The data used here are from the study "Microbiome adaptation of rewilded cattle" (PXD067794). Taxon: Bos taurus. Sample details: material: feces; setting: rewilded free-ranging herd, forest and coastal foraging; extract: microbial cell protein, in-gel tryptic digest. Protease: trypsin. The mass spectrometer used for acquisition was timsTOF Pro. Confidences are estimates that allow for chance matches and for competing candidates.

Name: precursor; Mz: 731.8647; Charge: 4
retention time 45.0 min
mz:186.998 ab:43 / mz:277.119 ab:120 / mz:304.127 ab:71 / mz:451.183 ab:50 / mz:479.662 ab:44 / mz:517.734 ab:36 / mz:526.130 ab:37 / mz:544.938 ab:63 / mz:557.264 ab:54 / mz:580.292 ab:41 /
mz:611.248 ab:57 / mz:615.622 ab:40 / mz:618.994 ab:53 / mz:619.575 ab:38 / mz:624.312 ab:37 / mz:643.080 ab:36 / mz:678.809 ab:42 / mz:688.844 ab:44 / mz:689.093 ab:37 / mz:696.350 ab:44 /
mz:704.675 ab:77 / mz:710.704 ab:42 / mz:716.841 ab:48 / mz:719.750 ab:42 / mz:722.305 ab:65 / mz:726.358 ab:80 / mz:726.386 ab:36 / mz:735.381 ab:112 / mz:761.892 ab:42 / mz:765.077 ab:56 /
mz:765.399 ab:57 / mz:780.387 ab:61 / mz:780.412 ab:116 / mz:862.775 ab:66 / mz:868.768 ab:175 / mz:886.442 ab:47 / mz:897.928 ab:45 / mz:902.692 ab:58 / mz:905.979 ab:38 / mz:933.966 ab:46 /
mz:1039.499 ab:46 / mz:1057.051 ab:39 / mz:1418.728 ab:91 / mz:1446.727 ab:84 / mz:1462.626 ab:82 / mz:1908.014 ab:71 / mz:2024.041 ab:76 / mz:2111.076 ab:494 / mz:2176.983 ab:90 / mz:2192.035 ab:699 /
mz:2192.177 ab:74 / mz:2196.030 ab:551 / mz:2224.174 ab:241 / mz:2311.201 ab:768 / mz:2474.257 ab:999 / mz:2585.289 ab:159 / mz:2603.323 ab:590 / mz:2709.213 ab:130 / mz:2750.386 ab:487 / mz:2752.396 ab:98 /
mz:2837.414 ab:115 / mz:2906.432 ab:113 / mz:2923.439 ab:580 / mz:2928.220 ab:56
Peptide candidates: {"SSFEYSLSDVHIIGHSLGAHAAGEAGRR": "90%"}
Formula: C126H194N40O41
Error: -1.0 ppm
Matched intensity: 48%
Bonds covered: 10 of 27
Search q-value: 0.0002
Neutral mass: 2923.430 Da
Residues whose order the peaks leave open: D9-I12, G14-R28
Ions assigned: {"internal FE": 277.119, "b3-H2O": 304.127, "b4": 451.183, "y16++": 780.412, "y15": 1446.727, "y20": 2024.041, "y21": 2111.076, "y22": 2224.174, "y23": 2311.201, "y24": 2474.257, "y25-H2O": 2585.289, "y25": 2603.323, "y26": 2750.386, "y27": 2837.414}